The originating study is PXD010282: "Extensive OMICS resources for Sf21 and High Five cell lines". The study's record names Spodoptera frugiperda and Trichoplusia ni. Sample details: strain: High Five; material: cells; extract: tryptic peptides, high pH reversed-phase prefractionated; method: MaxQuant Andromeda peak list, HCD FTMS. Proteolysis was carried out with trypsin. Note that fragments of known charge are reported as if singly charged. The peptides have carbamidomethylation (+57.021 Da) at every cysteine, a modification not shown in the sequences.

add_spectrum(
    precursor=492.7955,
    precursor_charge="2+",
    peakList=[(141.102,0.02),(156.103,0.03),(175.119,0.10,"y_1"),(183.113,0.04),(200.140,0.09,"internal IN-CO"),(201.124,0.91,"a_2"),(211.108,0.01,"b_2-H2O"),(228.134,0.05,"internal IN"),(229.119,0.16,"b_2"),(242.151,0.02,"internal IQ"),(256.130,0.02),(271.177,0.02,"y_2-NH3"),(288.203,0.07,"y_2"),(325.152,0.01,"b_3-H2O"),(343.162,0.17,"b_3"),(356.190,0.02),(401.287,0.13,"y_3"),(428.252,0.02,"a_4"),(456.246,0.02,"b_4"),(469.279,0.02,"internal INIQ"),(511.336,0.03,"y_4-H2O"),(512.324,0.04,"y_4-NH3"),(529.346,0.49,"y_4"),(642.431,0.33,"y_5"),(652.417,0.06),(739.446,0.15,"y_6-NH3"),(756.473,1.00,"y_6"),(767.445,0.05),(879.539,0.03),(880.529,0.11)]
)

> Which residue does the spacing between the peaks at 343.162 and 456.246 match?
Gap of 113.084 observed, consistent with residue mass 113.084 for leucine or isoleucine (L/I).

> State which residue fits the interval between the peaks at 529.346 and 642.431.
Taking the difference yields 113.085, in agreement with leucine or isoleucine (L/I), residue mass 113.084.

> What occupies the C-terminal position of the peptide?
Arginine (R)

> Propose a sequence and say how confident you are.
DINIQIIR (confidence 99%)

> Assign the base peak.
m/z 756.473, ion y_6, the last 6 residues (NIQIIR), charge 1+.

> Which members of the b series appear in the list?
b2, b3 and b4.

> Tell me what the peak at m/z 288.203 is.
m/z 288.203 = y_2; the last 2 residues (IR), charge 1+.